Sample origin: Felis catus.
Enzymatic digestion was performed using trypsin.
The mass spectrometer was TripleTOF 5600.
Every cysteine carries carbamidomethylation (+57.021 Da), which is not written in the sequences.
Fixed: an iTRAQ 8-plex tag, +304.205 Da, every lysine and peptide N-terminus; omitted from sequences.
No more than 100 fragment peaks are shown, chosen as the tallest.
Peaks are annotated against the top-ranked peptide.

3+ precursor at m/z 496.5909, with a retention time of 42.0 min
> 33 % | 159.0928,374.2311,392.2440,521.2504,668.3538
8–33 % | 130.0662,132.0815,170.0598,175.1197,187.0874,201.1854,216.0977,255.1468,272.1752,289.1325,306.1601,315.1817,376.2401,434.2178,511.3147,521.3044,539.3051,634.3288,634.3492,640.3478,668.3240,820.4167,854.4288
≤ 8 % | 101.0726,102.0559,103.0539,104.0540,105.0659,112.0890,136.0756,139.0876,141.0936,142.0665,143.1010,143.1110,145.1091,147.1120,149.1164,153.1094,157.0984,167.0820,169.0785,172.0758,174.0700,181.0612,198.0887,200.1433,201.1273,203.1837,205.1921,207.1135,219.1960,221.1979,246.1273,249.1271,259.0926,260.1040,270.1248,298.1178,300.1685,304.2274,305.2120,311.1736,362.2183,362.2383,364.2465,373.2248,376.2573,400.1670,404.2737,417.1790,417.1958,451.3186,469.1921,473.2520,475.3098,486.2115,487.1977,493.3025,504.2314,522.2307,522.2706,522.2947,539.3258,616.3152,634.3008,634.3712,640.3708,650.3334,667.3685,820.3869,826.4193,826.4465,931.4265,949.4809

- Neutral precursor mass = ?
  Neutral mass: 1486.751 Da; formula: (m/z − 1.00728) × 3.

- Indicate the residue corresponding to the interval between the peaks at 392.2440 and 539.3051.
  The residue mass of phenylalanine (F) is 147.0684, which matches the gap of 147.0611.

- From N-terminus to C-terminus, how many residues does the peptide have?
  The peptide has 9 residues.

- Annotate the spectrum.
  imm(W) 159.0928, y(4) 521.2504, b(3) 668.3538, b(1) 392.2440, y(5) 634.3288, y(1) 175.1197, a(2) 511.3147, y(6) 820.4167, internal SQ 216.0977, b(2) 539.3051, y(2)-NH3 289.1325, y(2) 306.1601, b(2)-H2O 521.3044, internal WL-CO 272.1752, b(4) 854.4288, y(3) 434.2178, whole tag 305.2120, a(3) 640.3708, y(4)-NH3 504.2314, y(5)-H2O 616.3152, a(1) 364.2465, y(3)-NH3 417.1958, imm(E) 102.0559, b(3)-H2O 650.3334, internal WL 300.1685, internal SQ-H2O 198.0887, internal QM 260.1040, imm(M) 104.0540

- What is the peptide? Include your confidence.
  SFEWLSQMR
Confidence: 99%

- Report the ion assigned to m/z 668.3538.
  What appears at m/z 668.3538 is b(3), namely the first 3 residues (SFE), charge 1+.

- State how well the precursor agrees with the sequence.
  Expected m/z 496.5921; deviation -2.5 ppm.